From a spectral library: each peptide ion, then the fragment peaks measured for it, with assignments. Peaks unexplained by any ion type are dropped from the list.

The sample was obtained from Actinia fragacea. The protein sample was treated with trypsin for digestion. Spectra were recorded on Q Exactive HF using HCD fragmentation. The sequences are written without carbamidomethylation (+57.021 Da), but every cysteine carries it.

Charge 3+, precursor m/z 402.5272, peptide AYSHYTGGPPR
(110.0711, 34) immonium H
(136.0751, 100) immonium Y
(175.1183, 19) y1
(207.1120, 36) a2
(388.1591, 18) int. YSH
(426.2421, 10) y4
(442.7196, 17) y8^2
(483.2644, 30) y5
(486.2353, 18) y9^2
(584.3116, 39) y6
(747.3741, 54) y7
Confidence: firm

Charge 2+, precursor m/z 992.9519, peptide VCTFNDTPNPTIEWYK
(120.0804, 10) immonium F
(129.1018, 12) y1-H2O
(136.0749, 16) immonium Y
(147.1124, 24) y1
(260.1055, 47) b2
(262.0841, 11) int. CT
(310.1755, 30) y2
(343.1414, 25) b3-H2O
(361.1519, 22) b3
(496.2514, 16) y3
(625.2963, 55) y4
(839.4216, 13) y6
(936.4797, 64) y7
(1147.5723, 100) y9
(1248.6143, 32) y10
(1363.6415, 11) y11
(1477.6848, 18) y12
(1624.7532, 22) y13
Confidence: firm

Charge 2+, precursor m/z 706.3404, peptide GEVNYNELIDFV
(118.0859, 13) y1
(120.0805, 100) immonium F
(136.0752, 3) immonium Y
(159.0757, 5) a2
(187.0704, 16) b2
(214.1175, 6) int. VN
(229.1173, 8) int. EV
(235.1066, 43) int. DF-CO
(244.0916, 9) int. NE
(250.1172, 3) int. NY-CO
(263.1013, 22) int. DF
(265.1534, 29) y2
(278.1122, 9) int. NY
(286.1385, 5) b3
(342.2007, 6) int. LID
(357.1749, 12) int. NEL
(362.1685, 3) y3-H2O
(376.1839, 2) int. IDF
(380.1798, 2) y3
(400.1802, 4) b4
(407.1538, 5) int. YNE
(520.2375, 3) int. YNEL
(521.1971, 7) int. NYNE
(546.2156, 2) b5-NH3
(563.2425, 7) b5
(660.2588, 4) b6-NH3
(789.3011, 9) b7-NH3
(806.3271, 7) b7
(902.3831, 6) b8-NH3
(919.4094, 5) b8
Confidence: firm

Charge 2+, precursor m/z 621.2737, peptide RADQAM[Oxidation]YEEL
(102.0549, 32) immonium E
(132.1013, 51) y1
(136.0751, 100) immonium Y
(243.1329, 69) y2-H2O
(293.1115, 32) int. YE
(343.1690, 16) b3
(345.1545, 42) b6^2
(542.2643, 49) b5
(689.2988, 95) b6
(852.3583, 49) b7
(917.4040, 30) b8-CH4SO
(981.4000, 37) b8
(1110.4401, 23) b9
Confidence: firm

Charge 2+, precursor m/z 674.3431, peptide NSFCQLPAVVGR
(120.0804, 36) immonium F
(174.0863, 13) a2
(232.1394, 18) y2
(289.0948, 15) int. CQ
(331.2066, 13) y3
(332.1238, 8) b3-NH3
(349.1490, 15) b3
(598.3641, 100) y6
(711.4450, 32) y7
(839.5042, 33) y8
(999.5336, 34) y9
(1146.5941, 17) y10
Confidence: firm